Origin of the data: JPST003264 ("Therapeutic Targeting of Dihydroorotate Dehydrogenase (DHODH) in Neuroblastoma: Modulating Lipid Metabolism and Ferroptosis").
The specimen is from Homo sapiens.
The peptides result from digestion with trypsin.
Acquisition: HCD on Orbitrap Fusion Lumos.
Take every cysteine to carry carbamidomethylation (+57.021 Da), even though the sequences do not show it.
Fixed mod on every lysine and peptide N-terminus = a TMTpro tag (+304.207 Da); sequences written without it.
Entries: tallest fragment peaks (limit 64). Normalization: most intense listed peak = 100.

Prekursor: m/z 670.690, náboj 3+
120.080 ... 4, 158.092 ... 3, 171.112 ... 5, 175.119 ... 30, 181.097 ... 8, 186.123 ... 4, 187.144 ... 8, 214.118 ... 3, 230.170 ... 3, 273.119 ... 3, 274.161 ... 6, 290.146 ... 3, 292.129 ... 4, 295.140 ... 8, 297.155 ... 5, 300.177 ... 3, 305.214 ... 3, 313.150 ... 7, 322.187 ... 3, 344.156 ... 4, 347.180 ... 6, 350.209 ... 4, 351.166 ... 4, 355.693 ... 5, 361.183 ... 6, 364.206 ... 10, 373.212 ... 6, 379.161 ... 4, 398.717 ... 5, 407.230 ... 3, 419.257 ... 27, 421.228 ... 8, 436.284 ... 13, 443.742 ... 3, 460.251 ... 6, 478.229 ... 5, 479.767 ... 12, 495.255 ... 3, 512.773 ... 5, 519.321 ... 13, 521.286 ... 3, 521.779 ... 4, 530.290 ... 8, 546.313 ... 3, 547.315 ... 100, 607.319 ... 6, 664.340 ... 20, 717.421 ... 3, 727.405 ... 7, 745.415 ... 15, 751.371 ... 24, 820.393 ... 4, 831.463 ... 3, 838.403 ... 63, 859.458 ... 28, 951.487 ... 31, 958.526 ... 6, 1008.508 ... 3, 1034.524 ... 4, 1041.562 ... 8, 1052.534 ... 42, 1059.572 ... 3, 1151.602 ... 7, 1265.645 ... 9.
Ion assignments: 175.119 [y1], 290.146 [y2], 361.183 [y3], 181.097 [y3++], 460.251 [y4], 607.319 [y5], 664.340 [y6], 751.371 [y7], 838.403 [y8], 951.487 [y9], 1052.534 [y10], 1151.602 [y11], 1265.645 [y12], 419.257 [b1], 547.315 [b2], 745.415 [b4], 859.458 [b5], 958.526 [b6], 1059.572 [b7], 158.092 [y1-NH3], 273.119 [y2-NH3], 344.156 [y3-NH3], 820.393 [y8-H2O], 1034.524 [y10-H2O], 530.290 [b2-NH3], 727.405 [b4-H2O], 1041.562 [b7-H2O], 519.321 [a2], 717.421 [a4], 831.463 [a5], 171.112 [internal-VA], 186.123 [internal-NV-CO], 214.118 [internal-NV], 292.129 [internal-SGF], 295.140 [internal-PTN-H2O], 313.150 [internal-PTN], 379.161 [internal-SSGF], 120.080 [imm(F)], 305.214 [cleaved tag]
Leading candidate: NQPTNVTLSSGFVADR 0.99
Elemental formula: C80[13C]7H141N23[15N]2O29; Monoisotopic mass: 2009.0503 Da; Matched intensity: 80%; Backbone bonds with an ion: 14 of 15; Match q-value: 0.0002; Taxon: Homo sapiens; Observed mass: 2009.048 Da; Order taken from the database: P3-T4